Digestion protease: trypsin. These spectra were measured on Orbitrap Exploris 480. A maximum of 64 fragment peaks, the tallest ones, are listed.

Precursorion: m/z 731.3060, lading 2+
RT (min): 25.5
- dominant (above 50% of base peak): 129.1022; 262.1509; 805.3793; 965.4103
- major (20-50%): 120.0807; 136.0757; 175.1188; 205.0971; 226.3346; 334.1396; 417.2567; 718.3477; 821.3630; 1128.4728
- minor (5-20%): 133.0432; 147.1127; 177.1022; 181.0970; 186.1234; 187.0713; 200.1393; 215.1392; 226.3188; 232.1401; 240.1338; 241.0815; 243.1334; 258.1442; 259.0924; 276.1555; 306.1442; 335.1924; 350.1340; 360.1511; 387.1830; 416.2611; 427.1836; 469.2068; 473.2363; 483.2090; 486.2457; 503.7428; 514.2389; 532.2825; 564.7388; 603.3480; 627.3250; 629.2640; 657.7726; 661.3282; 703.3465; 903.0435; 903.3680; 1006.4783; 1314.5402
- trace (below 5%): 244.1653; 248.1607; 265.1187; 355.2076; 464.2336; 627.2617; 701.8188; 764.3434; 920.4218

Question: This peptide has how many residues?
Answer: The peptide is 13 residues long.

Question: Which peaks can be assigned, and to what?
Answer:
175.1188 → y1 +R
232.1401 → y2 +G
417.2567 → y4 +GK
532.2825 → y5 +D
661.3282 → y6 +E
718.3477 → y7 +G
805.3793 → y8 +S
965.4103 → y9 +C[Carbamidomethyl]
483.2090 → y9^2
1128.4728 → y10 +Y
564.7388 → y10^2
629.2640 → y11^2 +E
1314.5402 → y12 +G
657.7726 → y12^2
205.0971 → b2 +FG
334.1396 → b3 +E
177.1022 → a2
306.1442 → a3
186.1234 → int GK
187.0713 → int GE
350.1340 → int GEY
120.0807 → immonium F
133.0432 → immonium C(cam)
136.0757 → immonium Y

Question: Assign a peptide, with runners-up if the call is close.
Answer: {"FGEYC[Carbamidomethyl]SGEDGKGR": "firm, 99%"}

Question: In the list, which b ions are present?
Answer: b2 and b3.

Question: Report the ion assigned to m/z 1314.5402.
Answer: Ion y12 is the peak at m/z 1314.5402: the last 12 residues (GEYCSGEDGKGR), charge 1+.

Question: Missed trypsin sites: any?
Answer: The peptide has 1, after K11.

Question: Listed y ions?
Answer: y1, y2, y4, y5, y6, y7, y8, y9, y10, y11 and y12.